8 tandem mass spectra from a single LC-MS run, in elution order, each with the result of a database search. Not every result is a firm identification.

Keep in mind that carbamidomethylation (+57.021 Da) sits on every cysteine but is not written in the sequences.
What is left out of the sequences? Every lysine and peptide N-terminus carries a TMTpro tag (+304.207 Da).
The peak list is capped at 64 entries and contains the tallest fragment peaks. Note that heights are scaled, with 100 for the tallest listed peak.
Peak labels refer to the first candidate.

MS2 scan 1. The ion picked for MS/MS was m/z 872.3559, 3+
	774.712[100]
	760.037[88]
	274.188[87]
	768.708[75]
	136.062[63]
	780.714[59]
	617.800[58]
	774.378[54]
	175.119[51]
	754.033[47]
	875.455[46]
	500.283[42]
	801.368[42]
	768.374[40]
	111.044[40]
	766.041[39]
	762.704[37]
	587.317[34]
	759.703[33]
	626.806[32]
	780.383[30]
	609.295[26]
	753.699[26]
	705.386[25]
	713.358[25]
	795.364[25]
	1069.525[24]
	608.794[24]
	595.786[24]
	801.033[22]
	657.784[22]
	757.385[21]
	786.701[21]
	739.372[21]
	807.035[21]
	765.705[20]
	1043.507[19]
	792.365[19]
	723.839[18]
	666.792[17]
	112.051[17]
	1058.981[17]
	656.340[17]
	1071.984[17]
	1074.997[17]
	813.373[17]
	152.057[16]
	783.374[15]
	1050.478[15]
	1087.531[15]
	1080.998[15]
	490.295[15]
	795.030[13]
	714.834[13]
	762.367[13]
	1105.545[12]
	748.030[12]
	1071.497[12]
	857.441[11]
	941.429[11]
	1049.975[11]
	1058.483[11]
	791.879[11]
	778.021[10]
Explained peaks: y1 +R = 175.119; y2 +V = 274.188; y4 +PE = 500.283; y5 +S = 587.317; b2 +GQ = 490.295; b4 +SQ = 705.386; y6-H3PO4 = 656.340; y7-H3PO4 = 757.385; y11-H3PO4++ = 666.792; b6-H3PO4 = 875.455; b8-H3PO4 = 1087.531
Peptide matches:
- GQSQTS[+79.9663]PDHRS[+79.9663]DTS[+79.9663]SPEVR (35%)
- GQSQT[+79.9663]SPDHRS[+79.9663]DTS[+79.9663]SPEVR (20%)
- GQSQTS[+79.9663]PDHRS[+79.9663]DTSS[+79.9663]PEVR (10%)
- GQSQT[+79.9663]SPDHRS[+79.9663]DTSS[+79.9663]PEVR (5%)
The doubt is over which residue is modified.

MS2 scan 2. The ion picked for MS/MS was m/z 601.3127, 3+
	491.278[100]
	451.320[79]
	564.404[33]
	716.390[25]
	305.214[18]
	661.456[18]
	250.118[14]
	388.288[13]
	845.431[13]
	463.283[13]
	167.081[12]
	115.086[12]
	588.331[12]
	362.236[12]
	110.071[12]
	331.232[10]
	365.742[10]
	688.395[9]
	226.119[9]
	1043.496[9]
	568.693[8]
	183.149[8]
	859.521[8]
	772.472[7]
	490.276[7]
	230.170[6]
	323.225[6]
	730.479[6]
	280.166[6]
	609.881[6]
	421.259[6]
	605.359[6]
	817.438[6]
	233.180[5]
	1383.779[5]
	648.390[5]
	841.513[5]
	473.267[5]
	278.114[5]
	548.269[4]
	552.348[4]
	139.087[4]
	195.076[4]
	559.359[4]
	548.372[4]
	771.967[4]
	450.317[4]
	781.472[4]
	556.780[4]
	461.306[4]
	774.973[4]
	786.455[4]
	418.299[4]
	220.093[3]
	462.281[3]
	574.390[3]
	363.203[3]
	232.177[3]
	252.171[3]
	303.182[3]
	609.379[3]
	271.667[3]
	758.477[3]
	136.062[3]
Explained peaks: y1 +K = 451.320; y2 +L = 564.404; y3 +P = 661.456; y3++ = 331.232; b1 +G = 362.236; b2 +E = 491.278; b3 +P = 588.331; b4 +Q = 716.390; b5 +E = 845.431; y4-H3PO4 = 730.479; y4-H3PO4++ = 365.742; y5-H3PO4 = 859.521; b2-H2O = 473.267; b7-H3PO4 = 1043.496; a2 = 463.283; a4 = 688.395; a5 = 817.438; internal PQ = 226.119; whole tag = 305.214
Peptide matches:
- GEPQEES[+79.9663]PLK (99%)
Matched intensity: 62%
Protein's organism: Homo sapiens
Cleavage: one end was not made by the enzyme

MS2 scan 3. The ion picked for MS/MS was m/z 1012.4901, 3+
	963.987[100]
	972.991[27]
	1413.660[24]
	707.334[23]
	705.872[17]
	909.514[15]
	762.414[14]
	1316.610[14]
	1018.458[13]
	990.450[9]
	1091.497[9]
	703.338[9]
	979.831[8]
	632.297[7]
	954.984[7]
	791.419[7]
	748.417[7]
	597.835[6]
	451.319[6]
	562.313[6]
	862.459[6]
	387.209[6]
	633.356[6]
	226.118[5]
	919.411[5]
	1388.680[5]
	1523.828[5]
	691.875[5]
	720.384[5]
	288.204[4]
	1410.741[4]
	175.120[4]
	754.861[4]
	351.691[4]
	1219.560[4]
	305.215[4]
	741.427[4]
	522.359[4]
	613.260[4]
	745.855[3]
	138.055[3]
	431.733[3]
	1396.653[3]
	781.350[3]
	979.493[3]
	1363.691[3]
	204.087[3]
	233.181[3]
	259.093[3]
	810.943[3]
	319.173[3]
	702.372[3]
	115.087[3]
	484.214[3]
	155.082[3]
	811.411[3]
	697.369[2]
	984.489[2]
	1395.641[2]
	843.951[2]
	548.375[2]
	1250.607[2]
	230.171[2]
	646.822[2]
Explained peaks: y1 +R = 175.120; y3 +GS = 319.173; y6 +PSE = 632.297; y7 +A = 703.338; y9 +SE = 919.411; y10 +A = 990.450; y11 +T = 1091.497; y12 +Q = 1219.560; y13 +P = 1316.610; y14 +P = 1413.660; y14++ = 707.334; b6++ = 646.822; b8++ +SE = 754.861; b18++ = 1250.607; y14-H2O = 1395.641; b6-H3PO4++ = 597.835; b8-H3PO4 = 1410.741; b8-H3PO4++ = 705.872; b8-H2O++ = 745.855; b9-H3PO4 = 1523.828; b9-H3PO4++ = 762.414; b10-H3PO4++ = 810.943; parent-H3PO4+++ = 979.493; internal PQ = 226.118; whole tag = 305.215; parent-H3PO4+++ iso1 = 979.831; y14-H2O iso1 = 1396.653
Peptide matches:
- GSKS[+79.9663]EDSELPPQTASEAPSEGSR via the M+1 peak (60%)
- GS[+79.9663]KSEDSELPPQTASEAPSEGSR via the M+1 peak (40%)
The doubt is over which residue is modified.
Protein's organism: Homo sapiens

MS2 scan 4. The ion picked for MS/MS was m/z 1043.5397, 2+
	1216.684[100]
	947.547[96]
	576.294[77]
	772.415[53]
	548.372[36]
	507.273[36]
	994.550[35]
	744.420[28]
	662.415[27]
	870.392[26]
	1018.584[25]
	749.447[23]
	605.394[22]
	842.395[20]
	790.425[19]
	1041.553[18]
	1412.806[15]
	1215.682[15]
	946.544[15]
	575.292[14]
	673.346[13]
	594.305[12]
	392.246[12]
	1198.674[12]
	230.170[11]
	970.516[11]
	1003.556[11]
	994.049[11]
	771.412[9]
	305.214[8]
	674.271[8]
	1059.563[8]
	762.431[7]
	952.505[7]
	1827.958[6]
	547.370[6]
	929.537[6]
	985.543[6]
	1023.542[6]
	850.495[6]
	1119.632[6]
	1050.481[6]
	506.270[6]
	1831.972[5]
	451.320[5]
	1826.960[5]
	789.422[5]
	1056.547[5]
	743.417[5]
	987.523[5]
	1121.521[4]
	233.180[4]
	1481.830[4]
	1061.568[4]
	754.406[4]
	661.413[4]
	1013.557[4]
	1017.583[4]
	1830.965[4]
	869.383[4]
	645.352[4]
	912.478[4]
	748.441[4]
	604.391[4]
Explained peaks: y1 +K = 451.320; y2 +P = 548.372; y3 +G = 605.394; y4 +G = 662.415; y5 +S = 749.447; y6 +T = 850.495; y7 +P = 947.547; y8 +A = 1018.584; y9 +T = 1119.632; y10 +P = 1216.684; y12 +PV = 1412.806; b1 +S = 392.246; b2 +D = 507.273; b3 +S[+79.9663] = 674.271; b5 +PV = 870.392; y7-H2O = 929.537; y10-H2O = 1198.674; y13-H3PO4 = 1481.830; b3-H3PO4 = 576.294; b4-H3PO4 = 673.346; b5-H3PO4 = 772.415; b7-H3PO4 = 970.516; b7-H2O = 1050.481; b8-H3PO4 = 1041.553; b8-H2O = 1121.521; a5 = 842.395; parent-H3PO4++ = 994.550; whole tag = 305.214
Peptide matches:
- SDS[+79.9663]PVPTAPTSGGPK (99%)
Matched intensity: 72%
Protein's organism: Homo sapiens

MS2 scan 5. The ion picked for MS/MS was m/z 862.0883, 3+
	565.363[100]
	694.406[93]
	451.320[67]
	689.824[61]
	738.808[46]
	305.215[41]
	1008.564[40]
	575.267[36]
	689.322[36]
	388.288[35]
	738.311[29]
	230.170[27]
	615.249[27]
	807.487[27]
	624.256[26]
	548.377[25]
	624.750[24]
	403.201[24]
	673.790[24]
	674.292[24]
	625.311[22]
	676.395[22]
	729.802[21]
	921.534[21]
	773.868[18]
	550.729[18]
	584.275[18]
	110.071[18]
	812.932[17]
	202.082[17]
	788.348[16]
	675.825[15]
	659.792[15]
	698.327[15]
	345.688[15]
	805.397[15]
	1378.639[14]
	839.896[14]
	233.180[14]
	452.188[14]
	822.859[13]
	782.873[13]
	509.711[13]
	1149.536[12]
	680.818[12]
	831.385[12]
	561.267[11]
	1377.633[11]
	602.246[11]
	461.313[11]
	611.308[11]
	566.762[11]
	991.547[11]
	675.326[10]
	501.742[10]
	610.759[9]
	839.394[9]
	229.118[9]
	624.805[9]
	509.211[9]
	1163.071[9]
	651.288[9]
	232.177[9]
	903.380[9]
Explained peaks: y1 +K = 451.320; y2 +N = 565.363; y3 +E = 694.406; y4 +L = 807.487; y5 +N = 921.534; y6 +S = 1008.564; b1 +R = 461.313; b3 +CS[+79.9663] = 788.348; b4 +D = 903.380; b4++ = 452.188; b5++ +N = 509.211; b7++ +TE = 624.256; b8++ +V = 673.790; b9++ +E = 738.311; y3-H2O = 676.395; y6-NH3 = 991.547; b3-H3PO4++ = 345.688; b4-H3PO4 = 805.397; b4-H3PO4++ = 403.201; b6-H2O++ = 550.729; b7-H3PO4 = 1149.536; b7-H3PO4++ = 575.267; b7-H2O++ = 615.249; b8-H3PO4++ = 624.805; b9-H3PO4 = 1377.633; b9-H3PO4++ = 689.322; b9-NH3++ = 729.802; b12-H3PO4++ = 839.394; internal SN = 202.082; internal EV = 229.118; whole tag = 305.215; b5++ iso1 = 509.711; b8-H3PO4++ iso1 = 625.311; b8++ iso1 = 674.292; b9-H3PO4++ iso1 = 689.824; b9++ iso1 = 738.808; b12-H3PO4++ iso1 = 839.896; b9-H3PO4 iso1 = 1378.639
Peptide matches:
- RCS[+79.9663]DNTEVEVSNLENK via the M+2 peak (99%)
Matched intensity: 72%
Protein's organism: Homo sapiens

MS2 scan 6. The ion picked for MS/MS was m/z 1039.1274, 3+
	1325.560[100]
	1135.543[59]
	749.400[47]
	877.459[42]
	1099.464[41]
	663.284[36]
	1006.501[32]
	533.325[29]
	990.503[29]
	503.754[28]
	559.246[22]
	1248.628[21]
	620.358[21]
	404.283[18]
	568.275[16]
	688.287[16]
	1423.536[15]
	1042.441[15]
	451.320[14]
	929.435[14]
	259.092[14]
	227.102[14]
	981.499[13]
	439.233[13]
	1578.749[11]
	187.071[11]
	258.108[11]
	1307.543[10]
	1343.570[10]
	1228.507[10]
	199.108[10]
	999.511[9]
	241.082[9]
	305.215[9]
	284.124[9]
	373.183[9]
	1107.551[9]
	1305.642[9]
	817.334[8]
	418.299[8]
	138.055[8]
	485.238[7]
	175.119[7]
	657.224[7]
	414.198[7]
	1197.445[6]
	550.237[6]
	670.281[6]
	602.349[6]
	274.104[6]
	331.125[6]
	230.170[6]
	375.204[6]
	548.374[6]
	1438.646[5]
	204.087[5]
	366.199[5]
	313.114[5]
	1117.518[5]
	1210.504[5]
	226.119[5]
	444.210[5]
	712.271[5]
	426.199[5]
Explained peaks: y1 +R = 175.119; y5 = 657.224; y10 = 1197.445; y12 +PE = 1423.536; y12++ = 712.271; b1 +V = 404.283; b2 +E = 533.325; b3 +S = 620.358; b4 +E = 749.400; b5 +Q = 877.459; b6 +E = 1006.501; b7 +E = 1135.543; b8 +L = 1248.628; b9 +G = 1305.642; b12 +SGE = 1578.749; y3-H3PO4 = 373.183; y5-H3PO4 = 559.246; y6-H3PO4 = 688.287; y7-H3PO4 = 817.334; y9-H3PO4 = 1042.441; y10-H3PO4 = 1099.464; y10-H3PO4++ = 550.237; y11-H3PO4 = 1228.507; y12-H3PO4 = 1325.560; y12-H3PO4++ = 663.284; y13-H3PO4 = 1438.646; b3-H2O = 602.349; a7 = 1107.551; internal GE = 187.071; internal PE-CO = 199.108; internal PQ = 226.119; internal PE = 227.102; internal EE-H2O = 241.082; internal EQ = 258.108; internal EE = 259.092; internal SGE = 274.104; internal PEG = 284.124; internal GSGE = 331.125; whole tag = 305.215
Peptide matches:
- VESEQEELGSGEIPEGPQEEGEES[+79.9663]R via the M+1 peak (99%)
Matched intensity: 74%
Protein's organism: Homo sapiens

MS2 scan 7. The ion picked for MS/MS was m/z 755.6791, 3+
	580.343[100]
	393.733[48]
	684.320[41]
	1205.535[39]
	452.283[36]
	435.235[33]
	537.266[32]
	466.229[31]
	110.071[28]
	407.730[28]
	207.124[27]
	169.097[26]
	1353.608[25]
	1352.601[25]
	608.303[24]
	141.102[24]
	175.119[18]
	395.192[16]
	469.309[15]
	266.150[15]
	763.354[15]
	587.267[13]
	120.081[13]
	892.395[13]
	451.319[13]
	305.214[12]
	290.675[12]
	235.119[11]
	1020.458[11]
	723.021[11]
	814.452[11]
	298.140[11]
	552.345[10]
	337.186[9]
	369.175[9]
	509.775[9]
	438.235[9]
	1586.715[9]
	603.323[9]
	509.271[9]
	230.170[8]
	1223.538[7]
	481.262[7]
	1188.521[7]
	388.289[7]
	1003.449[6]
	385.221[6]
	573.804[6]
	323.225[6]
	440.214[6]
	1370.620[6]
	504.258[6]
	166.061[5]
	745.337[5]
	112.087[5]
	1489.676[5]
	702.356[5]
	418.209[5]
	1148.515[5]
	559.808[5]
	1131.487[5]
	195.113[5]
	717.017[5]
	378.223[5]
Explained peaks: y1 +R = 175.119; y3 +PY = 435.235; b1 +F = 452.283; b2 +Q = 580.343; b4 +PH = 814.452; b4++ = 407.730; b5++ +F = 481.262; b6++ +G = 509.775; b7++ +Q = 573.804; b9++ +QE = 702.356; y3-NH3 = 418.209; y4-H3PO4 = 504.258; y5-H3PO4 = 603.323; y6-H3PO4 = 763.354; y7-H3PO4 = 892.395; y8-H3PO4 = 1020.458; y9-H3PO4 = 1148.515; y10-H3PO4 = 1205.535; y11-H3PO4 = 1352.601; y12-H3PO4 = 1489.676; y12-H3PO4++ = 745.337; y13-H3PO4 = 1586.715; a2 = 552.345; internal PH-CO = 207.124; internal PH = 235.119; H immonium = 110.071; R-NH3 immonium = 112.087; F immonium = 120.081; whole tag = 305.214; y11-H3PO4 iso1 = 1353.608
Peptide matches:
- FQPHFGQQECVS[+79.9663]PYR via the M+1 peak (99%)
Matched intensity: 54%
Protein's organism: Homo sapiens

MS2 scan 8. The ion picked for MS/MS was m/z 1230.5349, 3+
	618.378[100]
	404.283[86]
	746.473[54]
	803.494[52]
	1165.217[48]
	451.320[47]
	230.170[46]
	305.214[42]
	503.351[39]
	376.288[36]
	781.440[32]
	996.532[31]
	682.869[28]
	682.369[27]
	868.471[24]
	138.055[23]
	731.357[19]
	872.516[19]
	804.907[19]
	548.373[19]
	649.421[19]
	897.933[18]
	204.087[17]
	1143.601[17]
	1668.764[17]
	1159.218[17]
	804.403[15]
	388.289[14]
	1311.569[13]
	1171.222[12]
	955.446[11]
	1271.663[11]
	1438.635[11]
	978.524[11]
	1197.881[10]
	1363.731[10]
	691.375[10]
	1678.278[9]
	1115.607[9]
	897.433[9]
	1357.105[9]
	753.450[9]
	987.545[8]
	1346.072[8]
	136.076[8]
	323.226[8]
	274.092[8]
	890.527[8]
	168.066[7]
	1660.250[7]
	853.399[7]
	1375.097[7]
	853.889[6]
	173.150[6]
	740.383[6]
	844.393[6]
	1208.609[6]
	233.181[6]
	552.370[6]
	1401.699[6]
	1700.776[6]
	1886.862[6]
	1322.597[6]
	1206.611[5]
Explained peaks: y1 +K = 451.320; y2 +T = 552.370; y3 +P = 649.421; y4 +P = 746.473; y5 +G = 803.494; y10++ = 731.357; y12++ +ED = 853.399; b1 +V = 404.283; b2 +V = 503.351; b3 +D = 618.378; b4 +Y = 781.440; b5 +S = 868.471; b6 +Q = 996.532; b7 +F = 1143.601; b8 +Q = 1271.663; y6-H3PO4 = 872.516; y7-H3PO4 = 987.545; y10-H3PO4 = 1363.731; y10-H3PO4++ = 682.369; y12-H3PO4++ = 804.403; y12-H2O++ = 844.393; y14-H3PO4++ = 897.433; b6-H2O = 978.524; a1 = 376.288; a4 = 753.450; a7 = 1115.607; Y immonium = 136.076; whole tag = 305.214; y10-H3PO4++ iso1 = 682.869; y12-H3PO4++ iso1 = 804.907; y14-H3PO4++ iso1 = 897.933
Peptide matches:
- VVDYSQFQES[+79.9663]DDADEDYGRDS[+79.9663]GPPTK via the M+1 peak (99%)
Matched intensity: 67%
Protein's organism: Homo sapiens

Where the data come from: Origin (species): Homo sapiens. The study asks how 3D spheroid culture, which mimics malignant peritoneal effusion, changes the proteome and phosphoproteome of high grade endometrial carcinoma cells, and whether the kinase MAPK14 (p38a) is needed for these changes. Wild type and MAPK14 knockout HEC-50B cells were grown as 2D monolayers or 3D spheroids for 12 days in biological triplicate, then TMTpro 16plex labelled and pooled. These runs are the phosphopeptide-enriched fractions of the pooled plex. The sample: strain: HEC-50B; material: cells; time: 12 days culture; extract: phosphopeptides (Fe-NTA enrichment); mixed conditions: wild type and MAPK14 knockout, 2D monolayer and 3D spheroid; fraction: 1. The protease used was trypsin. Recorded with HCD fragmentation (instrument: Orbitrap Exploris 480).